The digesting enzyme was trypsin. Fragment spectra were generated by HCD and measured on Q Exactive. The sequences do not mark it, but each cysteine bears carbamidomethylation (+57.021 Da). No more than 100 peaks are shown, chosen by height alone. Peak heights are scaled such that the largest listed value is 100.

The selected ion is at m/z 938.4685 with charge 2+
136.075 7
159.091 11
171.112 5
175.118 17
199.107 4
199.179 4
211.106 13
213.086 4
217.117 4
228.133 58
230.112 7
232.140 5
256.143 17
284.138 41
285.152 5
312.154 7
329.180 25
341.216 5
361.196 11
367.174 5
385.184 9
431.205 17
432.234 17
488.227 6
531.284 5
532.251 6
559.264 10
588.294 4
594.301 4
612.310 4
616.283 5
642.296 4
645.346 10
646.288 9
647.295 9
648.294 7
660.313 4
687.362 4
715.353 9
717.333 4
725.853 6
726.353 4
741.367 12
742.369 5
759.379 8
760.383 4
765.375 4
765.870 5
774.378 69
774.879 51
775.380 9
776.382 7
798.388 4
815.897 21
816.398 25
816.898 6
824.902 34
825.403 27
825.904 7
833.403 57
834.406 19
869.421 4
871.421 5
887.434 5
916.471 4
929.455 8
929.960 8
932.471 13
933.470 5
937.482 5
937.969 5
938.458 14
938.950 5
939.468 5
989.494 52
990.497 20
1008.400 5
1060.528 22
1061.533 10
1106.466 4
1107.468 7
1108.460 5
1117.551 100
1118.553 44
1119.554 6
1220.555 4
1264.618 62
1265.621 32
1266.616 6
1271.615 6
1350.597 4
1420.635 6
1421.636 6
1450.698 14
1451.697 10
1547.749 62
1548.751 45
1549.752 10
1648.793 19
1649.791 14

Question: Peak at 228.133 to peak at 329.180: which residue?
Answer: The gap comes to 101.047. The residue that fits is threonine (T), residue mass 101.048.

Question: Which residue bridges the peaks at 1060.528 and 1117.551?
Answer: The separation is 57.023, consistent with glycine (G) at residue mass 57.021.

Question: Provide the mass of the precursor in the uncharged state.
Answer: 1874.922 Da, the result of (m/z minus 1.00728) times 2.

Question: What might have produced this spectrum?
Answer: VQTPWFGAGVGMNVAWR
How sure: secure

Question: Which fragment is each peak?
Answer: immonium W (159.09); internal VA (171.11); y1 (175.12); internal TP (199.11); b2-NH3 (211.11); b2 (228.13); internal QT (230.11); internal PW-CO (256.14); internal PW (284.14); internal NVA (285.15); b3-NH3 (312.15); b3 (329.18); y2 (361.20); internal TPW-H2O (367.17); internal TPW (385.18); internal PWF (431.21); y3 (432.23); internal PWFG (488.23); internal TPWF (532.25); internal PWFGA (559.26); b5-H2O (594.30); b5 (612.31); internal PWFGAG (616.28); y5 (645.35); y13-NH3²⁺ (717.33); y13²⁺ (725.85); y13²⁺ iso1 (726.35); b6-H2O (741.37); b6-H2O iso1 (742.37); b6 (759.38); b6 iso1 (760.38); y14-NH3²⁺ (765.87); y14²⁺ (774.38); y14²⁺ iso1 (774.88); y14²⁺ iso2 (775.38); b7-H2O (798.39); y15-H2O²⁺ (815.90); b7 (816.40); y15²⁺ (824.90); y15²⁺ iso1 (825.40); y15²⁺ iso2 (825.90); y7 (833.40); y7 iso1 (834.41); b8-H2O (869.42); b8 (887.43); precursor-H2O²⁺ (929.46); precursor-H2O²⁺ iso1 (929.96); y8 (932.47); y8 iso1 (933.47); precursor²⁺ (938.46); y9 (989.49); y9 iso1 (990.50); y10 (1060.53); y10 iso1 (1061.53); y11 (1117.55); y11 iso1 (1118.55); y11 iso2 (1119.55); y12 (1264.62); y12 iso1 (1265.62); y12 iso2 (1266.62); y13 (1450.70); y13 iso1 (1451.70); y14 (1547.75); y14 iso1 (1548.75); y14 iso2 (1549.75); y15 (1648.79); y15 iso1 (1649.79)

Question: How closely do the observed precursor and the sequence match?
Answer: Theory gives m/z 938.4698; the error is then -1.4 ppm.